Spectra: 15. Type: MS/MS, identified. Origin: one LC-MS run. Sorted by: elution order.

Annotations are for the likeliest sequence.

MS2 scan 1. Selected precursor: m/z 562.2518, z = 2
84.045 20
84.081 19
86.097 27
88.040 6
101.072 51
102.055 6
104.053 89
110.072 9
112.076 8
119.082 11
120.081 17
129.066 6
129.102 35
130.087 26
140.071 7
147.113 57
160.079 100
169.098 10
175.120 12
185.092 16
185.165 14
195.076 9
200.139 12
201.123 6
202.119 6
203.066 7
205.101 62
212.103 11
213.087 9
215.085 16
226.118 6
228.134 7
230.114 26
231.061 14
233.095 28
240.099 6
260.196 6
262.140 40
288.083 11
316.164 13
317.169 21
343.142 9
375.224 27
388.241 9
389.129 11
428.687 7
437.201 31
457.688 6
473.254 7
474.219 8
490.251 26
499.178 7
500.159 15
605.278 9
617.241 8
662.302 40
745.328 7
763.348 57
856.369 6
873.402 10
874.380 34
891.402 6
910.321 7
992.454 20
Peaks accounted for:
84.05 imm(Q-NH3)
84.08 imm(K-NH3)
86.10 imm(L/I)
88.04 imm(D)
101.07 imm(Q)
104.05 imm(M)
129.10 y1-H2O
130.09 y1-NH3
147.11 y1
202.12 internal TQ-CO
203.07 internal DD-CO
205.10 a2
212.10 internal TQ-H2O
215.09 b2-H2O
230.11 internal TQ
231.06 internal DD
233.10 b2
262.14 y2
288.08 internal GDD
343.14 b3-H2O
375.22 y3
389.13 internal TGDD
437.20 y8-H2O++
490.25 y4
605.28 y5
662.30 y6
763.35 y7
873.40 y8-H2O
874.38 y8-NH3
891.40 y8
992.45 y9
First choice: MTQTGDDLDK
Conf.: 0.99
Close rivals: none
Calculated monoisotopic mass: 1122.4863 Da
Precursor error: +2.4 ppm
Explained intensity: 68%
Stretches of unproven order: none

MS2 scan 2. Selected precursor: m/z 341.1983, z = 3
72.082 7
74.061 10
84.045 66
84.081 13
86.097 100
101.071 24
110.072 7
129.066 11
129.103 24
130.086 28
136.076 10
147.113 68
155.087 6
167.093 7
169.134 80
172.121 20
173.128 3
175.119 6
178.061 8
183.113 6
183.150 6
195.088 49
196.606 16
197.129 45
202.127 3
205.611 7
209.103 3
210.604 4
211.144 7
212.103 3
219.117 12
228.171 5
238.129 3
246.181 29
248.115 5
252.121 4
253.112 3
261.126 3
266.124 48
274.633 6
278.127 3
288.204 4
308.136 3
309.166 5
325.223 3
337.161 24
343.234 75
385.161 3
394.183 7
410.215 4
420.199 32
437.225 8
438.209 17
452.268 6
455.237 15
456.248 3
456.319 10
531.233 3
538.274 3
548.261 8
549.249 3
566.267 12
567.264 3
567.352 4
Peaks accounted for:
72.08 imm(V)
74.06 y1++
84.05 imm(Q-NH3)
84.08 imm(K-NH3)
86.10 imm(L/I)
101.07 imm(Q)
110.07 imm(H)
129.10 y1-H2O
130.09 y1-NH3
147.11 y1
167.09 a2
169.13 internal PV-CO
172.12 y3++
183.15 internal LP-CO
195.09 b2
197.13 internal PV
209.10 internal HA
210.60 b5-H2O++
211.14 internal LP
228.17 y2-H2O
238.13 a3
246.18 y2
248.12 b3-H2O
266.12 b3
274.63 b6-H2O++
309.17 a4
325.22 y3-H2O
337.16 b4
343.23 y3
410.22 a5
420.20 b5-H2O
438.21 b5
456.32 y4
538.27 a6
548.26 b6-H2O
566.27 b6
567.35 y5-NH3
First choice: GHAATQLPVK
Conf.: 0.99
Close rivals: none
Calculated monoisotopic mass: 1020.5716 Da
Precursor error: +1.4 ppm
Explained intensity: 84%
Stretches of unproven order: G1-H2

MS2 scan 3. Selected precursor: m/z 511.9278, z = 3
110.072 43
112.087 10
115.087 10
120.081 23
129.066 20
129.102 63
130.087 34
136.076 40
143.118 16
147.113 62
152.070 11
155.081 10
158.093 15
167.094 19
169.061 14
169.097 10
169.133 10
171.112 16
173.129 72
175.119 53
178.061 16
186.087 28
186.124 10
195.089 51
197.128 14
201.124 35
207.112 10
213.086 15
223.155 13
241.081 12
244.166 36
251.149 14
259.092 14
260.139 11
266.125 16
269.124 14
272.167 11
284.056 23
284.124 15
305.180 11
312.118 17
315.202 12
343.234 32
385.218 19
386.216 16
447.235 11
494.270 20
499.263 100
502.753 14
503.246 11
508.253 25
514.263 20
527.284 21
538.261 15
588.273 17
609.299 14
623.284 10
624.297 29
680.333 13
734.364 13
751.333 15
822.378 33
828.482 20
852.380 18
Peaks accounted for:
112.09 imm(R-NH3)
120.08 b2-NH3++
129.10 y1-H2O
130.09 y1-NH3
147.11 y1
244.17 y2
284.12 internal APD
315.20 y3
385.22 b3
499.26 b4
527.28 y5
680.33 y13-H2O++
First choice: RVENPPENAPDAPK
Conf.: 0.90
Close rivals: none
Calculated monoisotopic mass: 1532.7583 Da
Precursor error: +2.1 ppm
Explained intensity: 28%
Stretches of unproven order: R1-E3, P5-A9, P10-D11

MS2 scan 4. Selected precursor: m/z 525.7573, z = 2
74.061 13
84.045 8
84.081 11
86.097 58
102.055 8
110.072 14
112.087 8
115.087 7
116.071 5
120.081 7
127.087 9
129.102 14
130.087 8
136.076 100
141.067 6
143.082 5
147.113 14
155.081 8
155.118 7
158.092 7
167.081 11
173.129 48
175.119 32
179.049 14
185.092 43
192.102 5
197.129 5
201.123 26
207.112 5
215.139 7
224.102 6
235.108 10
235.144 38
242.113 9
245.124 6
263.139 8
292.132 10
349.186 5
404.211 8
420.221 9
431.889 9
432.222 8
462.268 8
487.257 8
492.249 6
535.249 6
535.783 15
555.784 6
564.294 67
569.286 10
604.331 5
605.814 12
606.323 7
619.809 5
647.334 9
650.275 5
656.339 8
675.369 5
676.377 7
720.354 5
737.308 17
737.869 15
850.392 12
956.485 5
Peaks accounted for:
86.10 imm(L/I)
112.09 imm(R-NH3)
158.09 y1-NH3
173.13 a2
175.12 y1
201.12 b2
245.12 y2-NH3
420.22 y4
535.25 y5
650.28 y6
737.31 y7
850.39 y8
First choice: SLLSDDSASR
Conf.: 0.99
Close rivals: none
Calculated monoisotopic mass: 1049.4989 Da
Precursor error: +1.1 ppm
Explained intensity: 27%
Stretches of unproven order: S1-L2, S7-S9

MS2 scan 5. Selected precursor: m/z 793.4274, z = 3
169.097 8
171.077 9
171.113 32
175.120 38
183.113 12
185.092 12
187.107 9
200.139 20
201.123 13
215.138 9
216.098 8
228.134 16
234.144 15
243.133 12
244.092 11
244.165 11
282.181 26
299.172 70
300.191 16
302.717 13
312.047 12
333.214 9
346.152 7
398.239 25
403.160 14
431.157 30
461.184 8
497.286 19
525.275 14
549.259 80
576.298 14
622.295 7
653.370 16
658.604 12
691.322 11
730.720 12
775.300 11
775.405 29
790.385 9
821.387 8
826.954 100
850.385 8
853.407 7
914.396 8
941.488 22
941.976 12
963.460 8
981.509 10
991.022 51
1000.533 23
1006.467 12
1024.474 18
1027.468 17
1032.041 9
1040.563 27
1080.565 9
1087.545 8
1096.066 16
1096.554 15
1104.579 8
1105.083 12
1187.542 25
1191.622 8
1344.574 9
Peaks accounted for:
171.11 b2
234.14 y2
299.17 b3
333.21 y3
398.24 b4
525.28 internal PGRVD
576.30 y5
653.37 internal PGRVDK
691.32 y6
790.39 y7
826.95 y15++
941.49 y17++
991.02 y18++
1000.53 y9
1032.04 y19-NH3++
1040.56 y19++
1096.07 y20-NH3++
1104.58 y20++
1105.08 y20++ isotope
First choice: AVQVVNDPGRVDKPIVDNEVSK
Conf.: 0.99
Close rivals: none
Calculated monoisotopic mass: 2377.2601 Da
Precursor error: +0.1 ppm
Explained intensity: 42%
Stretches of unproven order: A1-V2, N6-D7, P8-K13, P14-I15, N18-E19, S21-K22

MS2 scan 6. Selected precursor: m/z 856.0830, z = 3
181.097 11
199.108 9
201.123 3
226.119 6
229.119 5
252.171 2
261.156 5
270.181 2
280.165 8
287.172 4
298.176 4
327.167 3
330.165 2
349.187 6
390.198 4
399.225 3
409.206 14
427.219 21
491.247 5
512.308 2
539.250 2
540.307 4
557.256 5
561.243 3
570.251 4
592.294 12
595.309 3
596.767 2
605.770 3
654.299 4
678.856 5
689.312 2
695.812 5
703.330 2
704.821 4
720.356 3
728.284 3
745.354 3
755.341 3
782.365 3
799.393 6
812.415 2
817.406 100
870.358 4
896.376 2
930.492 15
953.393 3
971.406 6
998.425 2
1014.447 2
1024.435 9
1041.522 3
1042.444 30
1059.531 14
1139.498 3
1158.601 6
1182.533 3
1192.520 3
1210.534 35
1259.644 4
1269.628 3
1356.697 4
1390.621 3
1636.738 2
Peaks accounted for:
181.10 internal PT-H2O
199.11 internal PT
201.12 internal IS
226.12 internal PQ
229.12 internal VE
261.16 y3
280.17 internal PTV-H2O
298.18 internal PTV
327.17 internal PQT
330.17 internal ISE
390.20 y4
409.21 y8++
427.22 internal PTVE
491.25 y5
540.31 internal PTVEI
557.26 internal PQTTE
561.24 b12-H2O++
570.25 b12++
592.29 y6
595.31 internal PAPTVE
596.77 b13-H2O++
605.77 b13++
654.30 b14++
678.86 y13++
695.81 b15-H2O++
703.33 y7-NH3
704.82 b15++
720.36 y7
745.35 b16-H2O++
799.39 y8-H2O
817.41 y8
870.36 b9
930.49 y9
953.39 b10-H2O
971.41 b10
1014.45 a11
1024.44 b11-H2O
1041.52 y10-H2O
1042.44 b11
1059.53 y10
1139.50 b12
1158.60 y11
1182.53 a13
1192.52 b13-H2O
1210.53 b13
1259.64 y12
1356.70 y13
1390.62 b15-H2O
1636.74 b17
First choice: GSGISESHDTAPAPTVEIPQTTEGGK
Conf.: 0.99
Close rivals: none
Calculated monoisotopic mass: 2565.2195 Da
Precursor error: +3.0 ppm
Explained intensity: 91%
Stretches of unproven order: G1-D9, G24-K26

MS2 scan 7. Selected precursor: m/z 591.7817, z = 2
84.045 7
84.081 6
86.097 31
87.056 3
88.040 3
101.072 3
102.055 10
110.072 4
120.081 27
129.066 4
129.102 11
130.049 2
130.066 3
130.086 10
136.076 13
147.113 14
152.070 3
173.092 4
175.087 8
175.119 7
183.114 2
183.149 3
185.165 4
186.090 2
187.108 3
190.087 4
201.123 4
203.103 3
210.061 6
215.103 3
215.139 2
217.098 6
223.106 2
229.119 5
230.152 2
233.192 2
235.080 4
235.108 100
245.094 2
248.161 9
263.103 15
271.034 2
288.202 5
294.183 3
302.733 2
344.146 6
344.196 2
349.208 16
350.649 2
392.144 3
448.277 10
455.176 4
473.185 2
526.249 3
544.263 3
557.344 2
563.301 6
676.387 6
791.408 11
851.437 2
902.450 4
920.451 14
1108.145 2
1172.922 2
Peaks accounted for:
84.05 imm(E-H2O)
84.08 imm(K-NH3)
86.10 imm(L/I)
88.04 a1
102.06 imm(E)
120.08 imm(F)
129.10 y1-H2O
130.09 y1-NH3
147.11 y1
183.11 internal VT-H2O
187.11 internal DV-CO
201.12 internal VT
203.10 internal TT
215.10 internal DV
229.12 internal DL
230.15 y2-H2O
235.11 a2
245.09 b2-H2O
248.16 y2
263.10 b2
344.15 internal DLD
349.21 y3
392.14 b3
448.28 y4
473.19 internal EDLD
563.30 y5
676.39 y6
791.41 y7
902.45 y8-H2O
920.45 y8
First choice: DFEDLDVTTK
Conf.: 0.99
Close rivals: none
Calculated monoisotopic mass: 1181.5452 Da
Precursor error: +3.1 ppm
Explained intensity: 74%
Stretches of unproven order: D1-F2

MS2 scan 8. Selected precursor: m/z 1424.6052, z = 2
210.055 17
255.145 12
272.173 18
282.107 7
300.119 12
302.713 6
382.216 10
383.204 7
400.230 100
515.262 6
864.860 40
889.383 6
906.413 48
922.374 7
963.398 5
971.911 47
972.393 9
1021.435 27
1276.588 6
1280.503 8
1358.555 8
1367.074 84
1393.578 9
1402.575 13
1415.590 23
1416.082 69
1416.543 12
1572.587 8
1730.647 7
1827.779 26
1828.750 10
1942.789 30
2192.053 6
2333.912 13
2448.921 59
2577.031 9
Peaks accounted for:
255.15 y2-NH3
272.17 y2
300.12 b3-H2O
383.20 y3-NH3
400.23 y3
515.26 y4
864.86 y14++
889.38 y7-NH3
906.41 y7
922.37 y15++
963.40 b18-NH3++
971.91 b18++
1021.44 y8
1276.59 b12
1280.50 y11
1358.56 y24-NH3++
1367.07 y24++
1415.59 precursor-H2O++
1416.08 precursor-NH3++
1827.78 b17
1942.79 b18
2333.91 b21
2448.92 b22
2577.03 b23
First choice: DTTFPATGDVDRYESGDDNNYDQPR
Conf.: 0.90
Close rivals: none
Calculated monoisotopic mass: 2847.1856 Da
Precursor error: +3.6 ppm
Explained intensity: 86%
Stretches of unproven order: T2-V10, Y13-E14, S15-D17, N19-Y21, P24-R25

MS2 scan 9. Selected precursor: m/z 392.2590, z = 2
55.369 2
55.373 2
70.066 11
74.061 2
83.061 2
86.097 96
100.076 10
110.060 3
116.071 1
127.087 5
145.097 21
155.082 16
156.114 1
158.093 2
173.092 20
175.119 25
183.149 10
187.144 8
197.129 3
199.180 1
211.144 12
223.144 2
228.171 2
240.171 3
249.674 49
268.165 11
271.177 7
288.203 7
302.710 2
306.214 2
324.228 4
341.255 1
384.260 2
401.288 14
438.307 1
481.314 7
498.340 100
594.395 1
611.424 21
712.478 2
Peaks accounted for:
70.07 imm(P)
74.06 imm(T)
86.10 imm(L/I)
145.10 a2
155.08 b2-H2O
158.09 y1-NH3
173.09 b2
175.12 y1
183.15 internal LP-CO
211.14 internal LP
249.67 y4++
268.17 b3-H2O
271.18 y2-NH3
288.20 y2
306.21 y5++
324.23 internal LPL
384.26 y3-NH3
401.29 y3
481.31 y4-NH3
498.34 y4
594.40 y5-NH3
611.42 y5
712.48 y6
First choice: ATLPLLR
Conf.: 0.99
Close rivals: none
Calculated monoisotopic mass: 782.5014 Da
Precursor error: +2.6 ppm
Explained intensity: 90%
Stretches of unproven order: none

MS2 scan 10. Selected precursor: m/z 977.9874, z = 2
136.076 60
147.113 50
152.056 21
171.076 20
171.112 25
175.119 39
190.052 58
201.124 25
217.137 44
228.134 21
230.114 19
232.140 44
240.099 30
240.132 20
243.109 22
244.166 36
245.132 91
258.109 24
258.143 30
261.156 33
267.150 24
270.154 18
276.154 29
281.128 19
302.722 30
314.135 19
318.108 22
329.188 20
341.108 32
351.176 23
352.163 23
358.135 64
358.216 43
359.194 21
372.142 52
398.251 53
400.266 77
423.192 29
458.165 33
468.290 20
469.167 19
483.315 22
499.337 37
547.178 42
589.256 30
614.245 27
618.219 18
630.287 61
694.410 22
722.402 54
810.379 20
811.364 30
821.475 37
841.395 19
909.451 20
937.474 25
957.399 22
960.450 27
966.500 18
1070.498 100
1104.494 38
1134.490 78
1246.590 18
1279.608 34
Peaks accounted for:
147.11 y1
217.14 a2
245.13 b2
258.14 y2-H2O
276.15 y2
351.18 internal NHV
358.22 b3
359.19 y3-CH4SO
423.19 y3
694.41 a6
722.40 b6
821.48 b7
1070.50 y9-CH4SO
1134.49 y9
First choice: MLILNHVPEEQEVM(ox)EK
Conf.: 0.90
Close rivals: none
Calculated monoisotopic mass: 1953.9540 Da
Precursor error: +3.2 ppm
Explained intensity: 30%
Stretches of unproven order: M1-L2, L4-H6, P8-V13

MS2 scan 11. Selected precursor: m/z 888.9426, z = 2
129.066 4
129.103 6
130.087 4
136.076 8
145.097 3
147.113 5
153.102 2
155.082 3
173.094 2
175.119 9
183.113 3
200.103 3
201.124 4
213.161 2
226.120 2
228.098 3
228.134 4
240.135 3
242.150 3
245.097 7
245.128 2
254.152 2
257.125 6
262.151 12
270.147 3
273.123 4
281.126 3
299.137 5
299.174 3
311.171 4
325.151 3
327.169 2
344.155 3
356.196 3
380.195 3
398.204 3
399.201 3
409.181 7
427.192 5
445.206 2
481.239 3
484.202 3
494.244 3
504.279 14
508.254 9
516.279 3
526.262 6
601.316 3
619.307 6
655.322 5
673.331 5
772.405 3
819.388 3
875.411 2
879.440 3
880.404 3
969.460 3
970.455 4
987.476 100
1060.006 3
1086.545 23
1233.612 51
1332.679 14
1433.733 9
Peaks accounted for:
129.07 b2
175.12 y1
183.11 internal TV-H2O
200.10 b3
201.12 internal TV
240.14 internal PAA
245.13 y2-NH3
257.13 b4
262.15 y2
344.16 b5
427.19 b6-H2O
445.21 b6
484.20 internal PAAED
494.24 y9++
504.28 y4
526.26 b7-H2O
619.31 y5
673.33 b8-H2O
772.41 b9-H2O
819.39 y7
969.46 y9-H2O
970.46 y9-NH3
987.48 y9
1086.55 y10
1233.61 y11
1332.68 y12
1433.73 y13
First choice: GAAGSTVFVPAAEDIESR
Conf.: 0.99
Close rivals: none
Calculated monoisotopic mass: 1775.8690 Da
Precursor error: +0.9 ppm
Explained intensity: 69%
Stretches of unproven order: G1-A2, P10-A11, A12-E13, I15-E16

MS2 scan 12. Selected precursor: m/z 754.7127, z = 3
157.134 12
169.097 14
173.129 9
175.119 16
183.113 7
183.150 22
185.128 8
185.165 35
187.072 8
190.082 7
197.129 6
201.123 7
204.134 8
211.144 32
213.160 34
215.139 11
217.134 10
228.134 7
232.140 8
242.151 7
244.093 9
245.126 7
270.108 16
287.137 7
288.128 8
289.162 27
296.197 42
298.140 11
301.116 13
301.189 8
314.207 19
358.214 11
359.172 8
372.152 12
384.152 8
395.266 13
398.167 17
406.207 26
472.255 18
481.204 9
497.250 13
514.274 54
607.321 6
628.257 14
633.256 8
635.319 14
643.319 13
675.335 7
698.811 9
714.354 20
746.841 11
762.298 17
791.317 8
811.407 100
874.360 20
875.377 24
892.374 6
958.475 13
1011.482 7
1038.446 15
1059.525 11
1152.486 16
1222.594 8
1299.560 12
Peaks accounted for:
169.10 internal PA
173.13 internal TV-CO
175.12 y1
183.11 internal TV-H2O
185.17 a2
197.13 internal VP
201.12 internal TV
213.16 b2
215.14 internal LT
244.09 internal DQ
270.11 internal PGD
296.20 b3-H2O
298.14 internal PAE
301.12 internal GDQ
314.21 b3
395.27 b4-H2O
398.17 internal PGDQ
406.21 y7++
497.25 y4-NH3
514.27 y4
628.26 internal PGDQTE
643.32 y5
714.35 y6
811.41 y7
958.48 y8
1059.53 y9
1222.59 y10
First choice: VLTVPGDQTEYTFPAEPNQR
Conf.: 0.90
Close rivals: none
Calculated monoisotopic mass: 2261.0964 Da
Precursor error: +8.8 ppm
Explained intensity: 56%
Stretches of unproven order: V1-L2, V4-E10, P17-Q19

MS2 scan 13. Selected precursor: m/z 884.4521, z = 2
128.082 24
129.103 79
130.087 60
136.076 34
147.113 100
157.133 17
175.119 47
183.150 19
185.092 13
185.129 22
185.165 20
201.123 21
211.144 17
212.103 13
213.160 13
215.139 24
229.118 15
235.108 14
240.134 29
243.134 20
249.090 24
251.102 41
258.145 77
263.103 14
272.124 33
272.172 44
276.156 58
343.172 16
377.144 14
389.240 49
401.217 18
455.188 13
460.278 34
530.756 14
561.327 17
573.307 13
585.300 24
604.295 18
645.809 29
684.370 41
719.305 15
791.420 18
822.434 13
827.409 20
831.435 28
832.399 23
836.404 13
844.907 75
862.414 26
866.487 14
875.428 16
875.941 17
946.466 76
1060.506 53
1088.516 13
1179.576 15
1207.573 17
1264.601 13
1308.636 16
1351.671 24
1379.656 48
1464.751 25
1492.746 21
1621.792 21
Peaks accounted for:
129.10 y1-H2O
130.09 y1-NH3
147.11 y1
157.13 internal AL-CO
185.13 internal AL
185.17 internal IV-CO
213.16 internal IV
215.14 internal EI-CO
235.11 internal FD-CO
243.13 internal EI
258.15 y2-H2O
263.10 internal FD
276.16 y2
343.17 b3
377.14 internal FDN
389.24 y3
455.19 b4-NH3
460.28 y4
530.76 b9++
561.33 y5
585.30 b5
604.30 b10++
645.81 b11-H2O++
684.37 b6
791.42 y13++
822.43 y7
831.44 b7
875.94 precursor-NH3++
946.47 b8
1060.51 b9
1179.58 a10
1207.57 b10
1308.64 b11
1351.67 a12
1379.66 b12
1464.75 a13
1492.75 b13
1621.79 b14
First choice: ADREIVFDNFTALEK
Conf.: 0.99
Close rivals: none
Calculated monoisotopic mass: 1766.8839 Da
Precursor error: +3.2 ppm
Explained intensity: 65%
Stretches of unproven order: A1-D2, E4-I5

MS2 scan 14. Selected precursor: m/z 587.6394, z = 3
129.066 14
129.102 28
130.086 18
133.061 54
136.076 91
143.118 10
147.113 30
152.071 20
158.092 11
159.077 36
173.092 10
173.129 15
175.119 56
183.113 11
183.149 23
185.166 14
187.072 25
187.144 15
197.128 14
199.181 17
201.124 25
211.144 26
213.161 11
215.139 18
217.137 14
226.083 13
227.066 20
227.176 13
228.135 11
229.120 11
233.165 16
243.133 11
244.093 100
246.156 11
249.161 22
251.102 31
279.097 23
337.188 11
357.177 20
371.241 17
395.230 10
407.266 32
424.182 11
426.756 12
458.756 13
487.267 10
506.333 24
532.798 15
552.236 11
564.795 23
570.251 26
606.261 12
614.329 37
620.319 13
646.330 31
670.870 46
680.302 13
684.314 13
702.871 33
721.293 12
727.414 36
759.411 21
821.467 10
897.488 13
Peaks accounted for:
136.08 imm(Y)
158.09 y1-NH3
175.12 y1
226.08 b2-H2O
227.07 b2-NH3
244.09 b2
357.18 b3
371.24 y3-CH4SO
426.76 y7-CH4SO++
458.76 y7++
532.80 y9-CH4SO++
564.80 y9++
614.33 y10-CH4SO++
646.33 y10++
670.87 y11-CH4SO++
702.87 y11++
727.41 y12-CH4SO++
759.41 y12++
First choice: DQIIYPDRPLDM(ox)IR
Conf.: 0.90
Close rivals: none
Calculated monoisotopic mass: 1759.8927 Da
Precursor error: +2.1 ppm
Explained intensity: 42%
Stretches of unproven order: D1-Q2, P6-D7, R8-I13

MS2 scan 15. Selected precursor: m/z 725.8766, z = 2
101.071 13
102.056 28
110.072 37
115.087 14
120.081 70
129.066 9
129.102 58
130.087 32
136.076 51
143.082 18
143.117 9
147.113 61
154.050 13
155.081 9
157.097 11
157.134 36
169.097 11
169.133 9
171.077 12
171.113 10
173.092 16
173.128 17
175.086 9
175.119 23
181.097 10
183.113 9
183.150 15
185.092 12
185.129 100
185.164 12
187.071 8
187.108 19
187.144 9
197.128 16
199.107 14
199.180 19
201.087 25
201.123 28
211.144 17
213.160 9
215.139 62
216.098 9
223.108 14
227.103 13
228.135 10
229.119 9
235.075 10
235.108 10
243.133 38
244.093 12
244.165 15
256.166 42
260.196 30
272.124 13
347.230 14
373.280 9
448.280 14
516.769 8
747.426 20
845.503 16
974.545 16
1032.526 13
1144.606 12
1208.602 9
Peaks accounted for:
102.06 imm(E)
129.10 y1-H2O
130.09 y1-NH3
147.11 y1
215.14 a2
243.13 b2
260.20 y2
373.28 y3
845.50 y7
974.55 y8
1144.61 y10-CH4SO
1208.60 y10
First choice: LESM(ox)ETELEILK
Conf.: 0.90
Close rivals: none
Calculated monoisotopic mass: 1449.7273 Da
Precursor error: +7.8 ppm
Explained intensity: 28%
Stretches of unproven order: L1-E2, S3-M4, T6-E9

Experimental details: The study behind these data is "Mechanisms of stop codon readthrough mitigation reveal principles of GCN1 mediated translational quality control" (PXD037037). Species listed for the study: Caenorhabditis elegans and Homo sapiens. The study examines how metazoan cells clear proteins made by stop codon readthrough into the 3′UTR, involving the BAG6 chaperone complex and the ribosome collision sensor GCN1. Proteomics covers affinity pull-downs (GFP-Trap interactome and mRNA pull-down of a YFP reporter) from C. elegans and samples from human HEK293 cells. Protein cleavage by trypsin. Setup: Q Exactive HF, HCD.